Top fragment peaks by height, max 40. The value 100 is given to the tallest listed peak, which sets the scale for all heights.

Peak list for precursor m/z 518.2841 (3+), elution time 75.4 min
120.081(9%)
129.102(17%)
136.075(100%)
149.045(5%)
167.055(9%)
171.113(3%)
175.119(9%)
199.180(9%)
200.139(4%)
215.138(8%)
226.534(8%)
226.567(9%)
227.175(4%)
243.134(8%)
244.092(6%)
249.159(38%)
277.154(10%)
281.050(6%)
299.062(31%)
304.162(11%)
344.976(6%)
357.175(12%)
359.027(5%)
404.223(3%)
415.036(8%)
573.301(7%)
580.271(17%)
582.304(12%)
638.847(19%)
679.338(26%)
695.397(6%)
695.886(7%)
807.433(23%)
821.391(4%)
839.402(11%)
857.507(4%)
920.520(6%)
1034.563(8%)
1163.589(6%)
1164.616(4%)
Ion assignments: 175.119 -> y1 +R | 304.162 -> y2 +E | 580.271 -> y4 +FE | 679.338 -> y5 +V | 807.433 -> y6 +K | 404.223 -> y6++ | 920.520 -> y7 +L | 1034.563 -> y8 +N | 1163.589 -> y9 +E | 582.304 -> y9++ | 638.847 -> y10++ +I | 695.397 -> y11++ +L | 277.154 -> b2 +YL | 573.301 -> y9-H2O++ | 249.159 -> a2 | 199.180 -> int LI-CO | 215.138 -> int IE-CO | 227.175 -> int LI | 243.134 -> int IE | 244.092 -> int EN | 357.175 -> int IEN | 120.081 -> immonium F | 136.075 -> immonium Y
Best candidate: YLIENLKVFEER, confident
Molecular formula: C72H113N17O21
Monoisotopic mass: 1551.8297 Da
Bonds covered: 10 of 11
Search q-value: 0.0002
From protein: Adenylosuccinate lyase (CBS1_07500, A0ABX5QSZ3)
Taxon: Fervidobacterium changbaicum

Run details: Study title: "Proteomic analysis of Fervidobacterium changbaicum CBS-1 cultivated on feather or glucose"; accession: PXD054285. The sample was taken from Fervidobacterium changbaicum. Recorded for this sample: strain: CBS-1; genome: CP026721. The digest was prepared with trypsin. The spectra were recorded on Orbitrap Exploris 480.